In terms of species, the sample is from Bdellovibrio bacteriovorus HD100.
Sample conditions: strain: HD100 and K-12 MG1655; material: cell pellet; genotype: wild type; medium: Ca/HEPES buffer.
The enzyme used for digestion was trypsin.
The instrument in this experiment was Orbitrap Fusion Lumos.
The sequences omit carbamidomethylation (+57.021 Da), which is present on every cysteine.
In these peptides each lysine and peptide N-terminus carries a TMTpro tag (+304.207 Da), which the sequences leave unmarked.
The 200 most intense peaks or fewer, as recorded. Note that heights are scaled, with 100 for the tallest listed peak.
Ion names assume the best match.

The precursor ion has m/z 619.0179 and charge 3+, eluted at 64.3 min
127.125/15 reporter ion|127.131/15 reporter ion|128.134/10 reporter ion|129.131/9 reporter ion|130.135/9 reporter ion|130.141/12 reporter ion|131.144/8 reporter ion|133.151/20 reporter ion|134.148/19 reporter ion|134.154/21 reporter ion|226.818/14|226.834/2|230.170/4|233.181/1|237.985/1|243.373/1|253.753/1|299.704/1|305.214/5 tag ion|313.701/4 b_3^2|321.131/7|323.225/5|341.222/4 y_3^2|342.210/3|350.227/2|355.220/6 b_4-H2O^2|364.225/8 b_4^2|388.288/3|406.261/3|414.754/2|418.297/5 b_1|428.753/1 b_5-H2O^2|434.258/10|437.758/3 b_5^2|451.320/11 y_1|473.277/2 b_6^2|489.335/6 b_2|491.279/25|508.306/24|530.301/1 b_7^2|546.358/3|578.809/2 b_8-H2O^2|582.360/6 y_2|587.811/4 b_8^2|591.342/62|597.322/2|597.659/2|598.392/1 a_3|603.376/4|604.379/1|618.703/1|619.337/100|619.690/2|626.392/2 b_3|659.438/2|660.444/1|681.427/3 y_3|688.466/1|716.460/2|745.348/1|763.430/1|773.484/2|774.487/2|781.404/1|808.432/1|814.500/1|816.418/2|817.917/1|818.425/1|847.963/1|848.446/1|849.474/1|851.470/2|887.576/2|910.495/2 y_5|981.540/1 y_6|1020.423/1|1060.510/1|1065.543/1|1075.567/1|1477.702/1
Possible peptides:
1. IAHTFANDVMK | almost certain
Chemical formula: C71[13C]14H137N17[15N]4O22S | Calculated monoisotopic mass: 1854.0319 Da | Precursor mass error: -0.0 ppm | Explained intensity: 40% | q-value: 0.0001 | From protein: Tol-Pal system protein TolB (tolB, Q6MRB2) | Residues: 161-171